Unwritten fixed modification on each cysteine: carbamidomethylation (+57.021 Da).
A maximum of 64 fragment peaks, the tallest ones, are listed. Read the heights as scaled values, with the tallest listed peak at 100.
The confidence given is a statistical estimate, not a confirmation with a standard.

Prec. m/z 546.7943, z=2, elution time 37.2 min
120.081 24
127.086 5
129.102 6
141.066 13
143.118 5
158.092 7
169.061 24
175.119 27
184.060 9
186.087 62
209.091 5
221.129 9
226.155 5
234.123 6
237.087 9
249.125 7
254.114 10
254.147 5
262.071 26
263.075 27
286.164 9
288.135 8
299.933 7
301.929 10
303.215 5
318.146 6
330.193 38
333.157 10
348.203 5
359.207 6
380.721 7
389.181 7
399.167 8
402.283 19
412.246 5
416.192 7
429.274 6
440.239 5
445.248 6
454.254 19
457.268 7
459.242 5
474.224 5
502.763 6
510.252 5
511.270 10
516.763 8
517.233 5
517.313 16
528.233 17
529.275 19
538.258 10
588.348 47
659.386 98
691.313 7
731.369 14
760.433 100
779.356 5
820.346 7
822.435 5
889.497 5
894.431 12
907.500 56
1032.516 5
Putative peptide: ANFTAADVKR (99%)
Intensity explained: 65%
Backbone bonds with an ion: 9 of 9
Protein: Elongation factor Ts (tsf, P9WNM1)
Taxon: Mycobacterium tuberculosis
Precursor neutral mass: 1091.574 Da
What each peak is: 175.119 y1 +R | 303.215 y2 +K | 402.283 y3 +V | 517.313 y4 +D | 588.348 y5 +A | 659.386 y6 +A | 330.193 y6²⁺ | 760.433 y7 +T | 380.721 y7²⁺ | 907.500 y8 +F | 454.254 y8²⁺ | 511.270 y9²⁺ +N | 186.087 b2 +AN | 333.157 b3 +F | 691.313 b7 | 286.164 y5-NH3²⁺ | 889.497 y8-H2O | 445.248 y8-H2O²⁺ | 502.763 y9-NH3²⁺ | 169.061 b2-NH3 | 416.192 b4-H2O | 158.092 a2 | 221.129 internal FT-CO | 249.125 internal FT | 120.081 F immonium

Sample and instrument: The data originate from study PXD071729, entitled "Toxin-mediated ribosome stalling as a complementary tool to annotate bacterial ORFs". The material is from Mycobacterium tuberculosis H37Rv. Enzyme used for proteolysis: trypsin. The measurements were made on Orbitrap Eclipse.